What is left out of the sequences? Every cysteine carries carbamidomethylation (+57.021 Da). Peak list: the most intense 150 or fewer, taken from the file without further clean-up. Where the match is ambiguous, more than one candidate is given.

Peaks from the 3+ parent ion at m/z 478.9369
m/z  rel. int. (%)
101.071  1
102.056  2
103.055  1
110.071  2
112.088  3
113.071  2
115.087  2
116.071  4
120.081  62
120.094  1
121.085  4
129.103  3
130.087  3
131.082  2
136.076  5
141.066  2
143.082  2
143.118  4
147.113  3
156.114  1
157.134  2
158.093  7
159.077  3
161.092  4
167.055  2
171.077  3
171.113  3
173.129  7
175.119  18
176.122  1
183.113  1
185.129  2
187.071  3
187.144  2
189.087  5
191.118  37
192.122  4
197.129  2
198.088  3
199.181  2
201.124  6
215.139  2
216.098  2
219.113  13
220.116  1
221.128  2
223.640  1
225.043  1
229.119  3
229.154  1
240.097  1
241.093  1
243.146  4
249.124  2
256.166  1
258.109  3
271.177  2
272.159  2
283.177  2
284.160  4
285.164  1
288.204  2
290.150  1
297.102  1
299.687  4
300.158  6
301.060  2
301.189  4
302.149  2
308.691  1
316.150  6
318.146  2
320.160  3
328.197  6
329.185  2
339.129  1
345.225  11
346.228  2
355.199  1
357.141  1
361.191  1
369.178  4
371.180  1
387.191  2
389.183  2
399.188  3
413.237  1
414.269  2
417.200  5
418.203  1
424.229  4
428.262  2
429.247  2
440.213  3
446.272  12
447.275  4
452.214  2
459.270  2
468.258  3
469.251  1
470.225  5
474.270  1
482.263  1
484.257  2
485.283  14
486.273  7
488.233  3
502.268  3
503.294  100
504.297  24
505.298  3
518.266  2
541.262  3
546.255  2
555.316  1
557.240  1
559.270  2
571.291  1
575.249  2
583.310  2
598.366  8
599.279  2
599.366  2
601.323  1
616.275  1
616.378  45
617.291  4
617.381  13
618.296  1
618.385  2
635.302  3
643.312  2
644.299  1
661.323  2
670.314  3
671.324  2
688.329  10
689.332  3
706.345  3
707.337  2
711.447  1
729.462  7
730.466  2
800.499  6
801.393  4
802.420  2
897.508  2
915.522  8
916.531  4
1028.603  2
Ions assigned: 175.119 = y1 +R | 288.204 = y2 +L | 345.225 = y3 +G | 446.272 = y4 +T | 223.640 = y4++ | 503.294 = y5 +G | 616.378 = y6 +L | 308.691 = y6++ | 729.462 = y7 +L | 800.499 = y8 +A | 915.522 = y9 +D | 1028.603 = y10 +L | 219.113 = b2 +AF | 320.160 = b3 +T | 635.302 = b6 +SLD | 706.345 = b7 +A | 158.093 = y1-NH3 | 271.177 = y2-NH3 | 328.197 = y3-NH3 | 428.262 = y4-H2O | 429.247 = y4-NH3 | 485.283 = y5-H2O | 243.146 = y5-H2O++ | 598.366 = y6-H2O | 299.687 = y6-H2O++ | 711.447 = y7-H2O | 897.508 = y9-H2O | 302.149 = b3-H2O | 389.183 = b4-H2O | 502.268 = b5-H2O | 617.291 = b6-H2O | 688.329 = b7-H2O | 191.118 = a2 | 131.082 = int(GT-CO) | 141.066 = int(GT-H2O) | 143.118 = int(LG-CO) | 157.134 = int(AL-CO) | 159.077 = int(GT) | 161.092 = int(TS-CO) | 171.077 = int(TS-H2O) | 171.113 = int(LG) | 173.129 = int(SL-CO) | 183.113 = int(SL-H2O) | 185.129 = int(AL) | 187.071 = int(DA) | 189.087 = int(TS) | 198.088 = int(GTG-H2O) | 201.124 = int(SL) | 216.098 = int(GTG) | 221.128 = int(FT-CO) | 229.119 = int(LD) | 249.124 = int(FT) | 272.159 = int(LGT) | 300.158 = int(LDA) | 316.150 = int(SLD) | 329.185 = int(LGTG) | 387.191 = int(SLDA) | 413.237 = int(LDAL) | 417.200 = int(TSLD) | 112.088 = imm. R-NH3 | 120.081 = imm. F | 121.085 = imm. F isotope | 176.122 = y1 isotope | 192.122 = a2 isotope | 220.116 = b2 isotope | 346.228 = y3 isotope | 418.203 = int(TSLD) isotope | 447.275 = y4 isotope | 504.297 = y5 isotope | 505.298 = y5 2nd isotope | 599.366 = y6-H2O isotope | 617.381 = y6 isotope | 618.296 = b6-H2O isotope | 618.385 = y6 2nd isotope | 689.332 = b7-H2O isotope | 730.466 = y7 isotope | 916.531 = y9 isotope
Sequence: AFTSLDALLGTGLR
Estimated confidence: very strong
Could also be: none in contention
Modifications: none | Share of listed intensity explained: 79% | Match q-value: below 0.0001

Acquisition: For digestion, trypsin was used. The peptide ions were fragmented by HCD.